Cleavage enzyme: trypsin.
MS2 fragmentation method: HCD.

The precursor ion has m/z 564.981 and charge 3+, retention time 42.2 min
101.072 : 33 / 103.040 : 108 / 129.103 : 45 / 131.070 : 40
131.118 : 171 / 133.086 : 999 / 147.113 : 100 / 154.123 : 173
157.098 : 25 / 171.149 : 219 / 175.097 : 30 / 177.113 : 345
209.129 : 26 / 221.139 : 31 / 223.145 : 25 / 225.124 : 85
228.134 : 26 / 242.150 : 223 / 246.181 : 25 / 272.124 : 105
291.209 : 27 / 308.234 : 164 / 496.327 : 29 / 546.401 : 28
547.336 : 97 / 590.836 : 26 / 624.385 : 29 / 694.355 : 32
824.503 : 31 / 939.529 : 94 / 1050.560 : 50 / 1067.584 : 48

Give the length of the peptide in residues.
The peptide is 15 residues long.

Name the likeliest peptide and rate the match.
* LQVGDLQDSLQHLVK: confident

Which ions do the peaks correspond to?
147.113: y1; 246.181: y2; 496.327: y4; 624.385: y5; 824.503: y7; 939.529: y8; 1067.584: y9; 590.836: y10(2+); 242.150: b2; 129.103: y1-H2O; 1050.560: y9-NH3; 225.124: b2-NH3; 272.124: VGD internal; 101.072: immonium Q

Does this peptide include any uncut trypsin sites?
No, none.

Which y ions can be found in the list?
y1, y2, y4, y5, y7, y8, y9 and y10.

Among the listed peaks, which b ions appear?
b2.

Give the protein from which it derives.
Interleukin-1 receptor-like 1 (Il1rl1, P14719), residues 496 to 510.